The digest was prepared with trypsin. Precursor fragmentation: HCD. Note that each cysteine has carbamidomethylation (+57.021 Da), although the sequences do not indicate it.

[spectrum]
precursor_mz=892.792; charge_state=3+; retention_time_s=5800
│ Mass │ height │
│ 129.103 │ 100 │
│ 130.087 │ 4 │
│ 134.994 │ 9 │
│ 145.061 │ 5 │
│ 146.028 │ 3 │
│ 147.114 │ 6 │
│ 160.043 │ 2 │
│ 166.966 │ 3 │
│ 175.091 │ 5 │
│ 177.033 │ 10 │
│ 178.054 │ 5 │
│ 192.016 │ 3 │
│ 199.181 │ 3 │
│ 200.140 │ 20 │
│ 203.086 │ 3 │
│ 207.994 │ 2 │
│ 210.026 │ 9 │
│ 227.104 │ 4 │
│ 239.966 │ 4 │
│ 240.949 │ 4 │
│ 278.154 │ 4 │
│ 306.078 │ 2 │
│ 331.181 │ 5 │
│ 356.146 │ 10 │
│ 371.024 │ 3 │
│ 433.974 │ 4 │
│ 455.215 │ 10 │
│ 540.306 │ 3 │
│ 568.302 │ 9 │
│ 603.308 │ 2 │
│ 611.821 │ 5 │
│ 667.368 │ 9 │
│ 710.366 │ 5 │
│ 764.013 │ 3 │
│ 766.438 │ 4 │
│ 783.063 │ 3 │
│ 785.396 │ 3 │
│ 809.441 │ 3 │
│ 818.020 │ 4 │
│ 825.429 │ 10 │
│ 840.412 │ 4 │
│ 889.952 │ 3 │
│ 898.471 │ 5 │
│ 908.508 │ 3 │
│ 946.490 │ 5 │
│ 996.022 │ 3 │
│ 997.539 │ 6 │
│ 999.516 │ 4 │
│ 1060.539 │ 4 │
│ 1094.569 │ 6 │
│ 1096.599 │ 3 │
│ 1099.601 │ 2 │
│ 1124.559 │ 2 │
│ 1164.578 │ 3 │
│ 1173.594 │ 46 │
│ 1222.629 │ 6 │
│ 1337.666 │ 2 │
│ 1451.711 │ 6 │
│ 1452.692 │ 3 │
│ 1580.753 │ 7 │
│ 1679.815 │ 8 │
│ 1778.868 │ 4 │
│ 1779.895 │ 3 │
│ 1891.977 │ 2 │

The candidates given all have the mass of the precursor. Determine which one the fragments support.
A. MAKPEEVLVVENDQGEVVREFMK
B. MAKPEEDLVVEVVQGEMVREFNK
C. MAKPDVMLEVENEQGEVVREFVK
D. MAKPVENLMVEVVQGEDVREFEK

Final answer: A, MAKPEEVLVVENDQGEVVREFMK. Match counts for b and y ions: 26 for A, 6 for B, 4 for C and 4 for D.

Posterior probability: 0.99
Peak identities:
y1-H2O: 129.103
y1-NH3: 130.087
y1: 147.114
a2: 175.091
b2: 203.086
y2: 278.154
b3: 331.181
internal-PEE: 356.146
internal-PEEV: 455.215
b10-NH3++: 540.306
internal-PEEVL: 568.302
y10-NH3++: 603.308
y10++: 611.821
internal-PEEVLV: 667.368
y5: 710.366
b7: 785.396
y6: 809.441
y21+++: 825.429
y14++: 840.412
y15++: 889.952
b8: 898.471
y7: 908.508
y16++: 946.490
y17++: 996.022
b9: 997.539
y18++: 1060.539
y9: 1094.569
b10: 1096.599
y20-H2O++: 1164.578
y20++: 1173.594
y10: 1222.629
y11: 1337.666
y12: 1451.711
y13: 1580.753
y14: 1679.815
y15: 1778.868
y16: 1891.977